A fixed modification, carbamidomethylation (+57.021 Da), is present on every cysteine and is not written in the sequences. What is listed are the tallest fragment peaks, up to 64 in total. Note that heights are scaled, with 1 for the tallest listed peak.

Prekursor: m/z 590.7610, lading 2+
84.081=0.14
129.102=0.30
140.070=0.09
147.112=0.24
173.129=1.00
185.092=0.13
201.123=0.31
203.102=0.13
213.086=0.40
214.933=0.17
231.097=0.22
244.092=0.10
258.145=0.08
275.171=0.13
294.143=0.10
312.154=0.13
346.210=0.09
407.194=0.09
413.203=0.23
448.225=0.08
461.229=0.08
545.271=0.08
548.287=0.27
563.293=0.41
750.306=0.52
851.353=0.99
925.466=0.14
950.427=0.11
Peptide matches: {"ETVTCEDAQK": "99%"}
Modifications: only the fixed ones | Chemical formula: C46H77N13O21S | Mass error: -0.3 ppm | Matched intensity: 75% | Backbone bonds with an ion: 7 of 9 | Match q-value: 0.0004 | Protein match: Mannose-binding protein C (MBL2, P11226) | Residues: 21-30 | Neutral mass: 1179.507 Da | Termini: one end was not made by the enzyme | Residues whose order the peaks leave open: E1-T2, C5-E6
Assignments: 84.081 = imm. K-NH3 | 129.102 = y1-H2O | 147.112 = y1 | 173.129 = int. TV-CO | 201.123 = int. TV | 203.102 = a2 | 213.086 = b2-H2O | 231.097 = b2 | 258.145 = y2-NH3 | 275.171 = y2 | 312.154 = b3-H2O | 346.210 = y3 | 413.203 = b4-H2O | 461.229 = y4 | 750.306 = y6 | 851.353 = y7 | 950.427 = y8

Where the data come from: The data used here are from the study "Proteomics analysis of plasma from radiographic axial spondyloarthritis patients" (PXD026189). The analysed material came from Homo sapiens. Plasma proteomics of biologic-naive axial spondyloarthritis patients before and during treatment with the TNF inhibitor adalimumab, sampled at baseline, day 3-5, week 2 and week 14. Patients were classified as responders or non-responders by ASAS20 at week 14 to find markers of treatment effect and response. Experimental condition: material: depleted plasma; time: baseline; treatment: none (pre-treatment); clinical group: axial spondyloarthritis, responder. The protein sample was treated with trypsin for digestion. Acquired on Q Exactive HF.